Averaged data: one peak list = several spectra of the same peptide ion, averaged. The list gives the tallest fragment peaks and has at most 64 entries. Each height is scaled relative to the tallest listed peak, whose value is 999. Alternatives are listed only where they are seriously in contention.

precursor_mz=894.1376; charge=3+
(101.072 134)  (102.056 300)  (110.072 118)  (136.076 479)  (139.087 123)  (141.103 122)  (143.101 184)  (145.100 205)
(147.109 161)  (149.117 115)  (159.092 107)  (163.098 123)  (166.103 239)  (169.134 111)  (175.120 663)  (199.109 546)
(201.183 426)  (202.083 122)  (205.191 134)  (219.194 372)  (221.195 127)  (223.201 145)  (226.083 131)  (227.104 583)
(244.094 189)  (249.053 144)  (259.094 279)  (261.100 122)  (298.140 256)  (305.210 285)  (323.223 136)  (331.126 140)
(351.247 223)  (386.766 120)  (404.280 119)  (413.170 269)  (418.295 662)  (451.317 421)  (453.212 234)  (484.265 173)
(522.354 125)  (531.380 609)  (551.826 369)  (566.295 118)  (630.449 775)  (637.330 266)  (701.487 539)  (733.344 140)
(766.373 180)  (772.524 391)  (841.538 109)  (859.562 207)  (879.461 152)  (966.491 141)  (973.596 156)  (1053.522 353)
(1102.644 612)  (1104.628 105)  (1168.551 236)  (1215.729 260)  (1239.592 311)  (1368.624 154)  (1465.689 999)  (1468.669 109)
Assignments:
ion	m/z
y1	175.12
y3	453.21
y4	566.30
y5	637.33
y6	766.37
y7	879.46
y8	966.49
y9	1053.52
y10	1168.55
y11	1239.59
y12	1368.62
y13	1465.69
y13++	733.34
b1	418.30
b2	531.38
b3	630.45
b4	701.49
b5	772.52
b6	859.56
b7	973.60
b8	1102.64
b9	1215.73
b6-H2O	841.54
internal PE-CO	199.11
internal SN	202.08
internal NE-H2O	226.08
internal PE	227.10
internal NE	244.09
internal PEA	298.14
internal SNE	331.13
internal PEAD	413.17
imm E	102.06
imm Y	136.08
cleaved tag	305.21
Peptide call: (itraq8)-LLVAASNELPEADSSLEALYDR
P(correct): 99%
Mods: an iTRAQ 8-plex tag on the N-terminus | Formula: C110[13C]7H190N29[15N]O41 | Calculated mass: 2679.3910 Da | Explained intensity: 68%

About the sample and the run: Derived from Escherichia coli. Peptides were fragmented with HCD.